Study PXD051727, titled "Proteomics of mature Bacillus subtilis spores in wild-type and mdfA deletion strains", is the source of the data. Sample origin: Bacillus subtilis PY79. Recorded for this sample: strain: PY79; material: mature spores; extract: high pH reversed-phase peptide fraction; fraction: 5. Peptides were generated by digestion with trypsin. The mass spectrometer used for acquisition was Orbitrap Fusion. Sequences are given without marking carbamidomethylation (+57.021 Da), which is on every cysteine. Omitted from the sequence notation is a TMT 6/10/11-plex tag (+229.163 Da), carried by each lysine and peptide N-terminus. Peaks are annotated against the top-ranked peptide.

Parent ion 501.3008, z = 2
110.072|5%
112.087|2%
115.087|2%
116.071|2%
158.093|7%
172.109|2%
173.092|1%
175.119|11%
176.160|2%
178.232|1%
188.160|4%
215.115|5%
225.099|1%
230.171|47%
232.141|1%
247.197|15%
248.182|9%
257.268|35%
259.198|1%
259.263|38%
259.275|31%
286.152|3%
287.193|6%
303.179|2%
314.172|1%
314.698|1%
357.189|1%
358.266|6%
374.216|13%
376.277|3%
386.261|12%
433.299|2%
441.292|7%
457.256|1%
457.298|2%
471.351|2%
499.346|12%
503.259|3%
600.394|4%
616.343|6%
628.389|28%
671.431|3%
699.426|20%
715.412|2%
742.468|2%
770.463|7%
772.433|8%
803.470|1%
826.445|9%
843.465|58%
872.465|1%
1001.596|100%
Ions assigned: 112.087 (imm R-NH3), 158.093 (y1-NH3), 175.119 (y1), 215.115 (y2-NH3), 230.171 (intact tag), 232.141 (y2), 259.198 (a1), 286.152 (y3-NH3), 287.193 (b1), 303.179 (y3), 314.172 (int. IEA), 357.189 (y4-NH3), 358.266 (a2), 374.216 (y4), 386.261 (b2), 471.351 (a3), 499.346 (b3), 503.259 (y5), 600.394 (a4), 616.343 (y6), 628.389 (b4), 671.431 (a5), 699.426 (b5), 715.412 (y7), 742.468 (a6), 770.463 (b6), 1001.596 (precursor)
Plausible peptides:
1. GVIEAAGR - 99%
Precursor error: +0.2 ppm; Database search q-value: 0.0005; Protein match: Spore coat protein GerQ (gerQ, P39620); Residues: 130-137; Precursor neutral mass: 1000.587 Da; Order taken from the database: none